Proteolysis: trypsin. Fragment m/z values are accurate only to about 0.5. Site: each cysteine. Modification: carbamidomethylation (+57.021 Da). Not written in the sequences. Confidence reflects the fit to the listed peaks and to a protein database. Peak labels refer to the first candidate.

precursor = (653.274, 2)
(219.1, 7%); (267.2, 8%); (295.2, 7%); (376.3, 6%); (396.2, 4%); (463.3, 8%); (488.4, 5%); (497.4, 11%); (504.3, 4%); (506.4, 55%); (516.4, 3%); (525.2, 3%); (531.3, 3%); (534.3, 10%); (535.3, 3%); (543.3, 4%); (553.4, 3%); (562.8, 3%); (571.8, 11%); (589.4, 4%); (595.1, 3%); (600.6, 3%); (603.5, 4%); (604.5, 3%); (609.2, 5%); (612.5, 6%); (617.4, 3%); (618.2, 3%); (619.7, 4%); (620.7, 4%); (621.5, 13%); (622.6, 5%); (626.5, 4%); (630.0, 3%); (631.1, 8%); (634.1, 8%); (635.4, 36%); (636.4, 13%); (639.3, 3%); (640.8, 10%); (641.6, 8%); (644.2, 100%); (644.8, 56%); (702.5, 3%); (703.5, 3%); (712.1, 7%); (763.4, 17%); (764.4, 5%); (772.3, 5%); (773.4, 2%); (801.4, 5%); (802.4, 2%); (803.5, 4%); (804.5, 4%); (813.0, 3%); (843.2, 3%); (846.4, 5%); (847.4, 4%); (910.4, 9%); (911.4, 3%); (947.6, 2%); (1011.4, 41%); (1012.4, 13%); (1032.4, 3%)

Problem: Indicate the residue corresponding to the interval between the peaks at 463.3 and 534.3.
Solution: The match is alanine (A): gap 71.0, residue mass 71.0.

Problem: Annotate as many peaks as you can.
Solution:
267.2: a2
295.2: b2
376.3: y3
396.2: b3
463.3: y4
497.4: y9-18(2+)
506.4: y9(2+)
516.4: y5-18
525.2: b4-18
534.3: y5
535.3: y5 M+1
543.3: b4
571.8: y10(2+)
639.3: b5-18
644.2: precursor-18(2+)
763.4: y7
764.4: y7 M+1
772.3: b6
773.4: b6 M+1
843.2: b7
910.4: y8
911.4: y8 M+1
1011.4: y9
1012.4: y9 M+1

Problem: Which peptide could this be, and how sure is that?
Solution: YMTM(ox)NDASTQK
Certainty: 99%
Runners-up: -

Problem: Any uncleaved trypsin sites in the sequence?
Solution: No missed cleavages.

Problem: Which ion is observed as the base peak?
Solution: The ion observed at m/z 644.2 is precursor-18(2+). It represents the whole peptide after loss of water.

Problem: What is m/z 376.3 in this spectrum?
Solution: At m/z 376.3: y3, corresponding to the last 3 residues (TQK), charge 1+.

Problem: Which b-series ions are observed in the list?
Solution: b2, b3, b4, b6 and b7.